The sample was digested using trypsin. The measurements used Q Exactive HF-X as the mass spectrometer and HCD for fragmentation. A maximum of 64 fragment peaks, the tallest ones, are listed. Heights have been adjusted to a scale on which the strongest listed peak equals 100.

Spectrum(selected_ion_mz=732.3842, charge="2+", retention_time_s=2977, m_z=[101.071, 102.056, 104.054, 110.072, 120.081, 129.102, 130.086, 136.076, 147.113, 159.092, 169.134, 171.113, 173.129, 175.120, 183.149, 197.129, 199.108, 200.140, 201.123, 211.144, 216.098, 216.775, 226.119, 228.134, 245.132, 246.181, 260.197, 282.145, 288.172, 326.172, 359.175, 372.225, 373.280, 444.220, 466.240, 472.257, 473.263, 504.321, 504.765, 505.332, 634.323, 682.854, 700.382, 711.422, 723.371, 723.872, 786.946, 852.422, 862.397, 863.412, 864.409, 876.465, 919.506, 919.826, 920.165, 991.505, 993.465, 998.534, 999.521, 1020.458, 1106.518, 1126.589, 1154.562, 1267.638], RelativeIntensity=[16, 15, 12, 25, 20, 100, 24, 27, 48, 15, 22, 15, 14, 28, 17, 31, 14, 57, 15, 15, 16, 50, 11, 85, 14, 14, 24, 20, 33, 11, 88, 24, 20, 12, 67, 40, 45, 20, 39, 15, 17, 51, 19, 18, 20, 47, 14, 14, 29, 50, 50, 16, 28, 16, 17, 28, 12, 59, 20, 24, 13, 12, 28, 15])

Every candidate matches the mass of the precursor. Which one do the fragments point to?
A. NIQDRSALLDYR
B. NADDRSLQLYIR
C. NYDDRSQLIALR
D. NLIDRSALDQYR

NLIDRSALDQYR, labeled D. Matched b and y ions: 3 for A, 1 for B, 1 for C and 7 for D.

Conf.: 99%
Fragment annotation:
b2: 228.134
y3: 466.240
b9: 998.534
a2: 200.140
parent-17^2: 723.872
y8^2: 504.765
y8-17: 991.505
y1: 175.120
imm(Y): 136.076
parent-18^2: 723.371
imm(Q): 101.071
y7: 852.422
y9-17: 1106.518
b10: 1126.589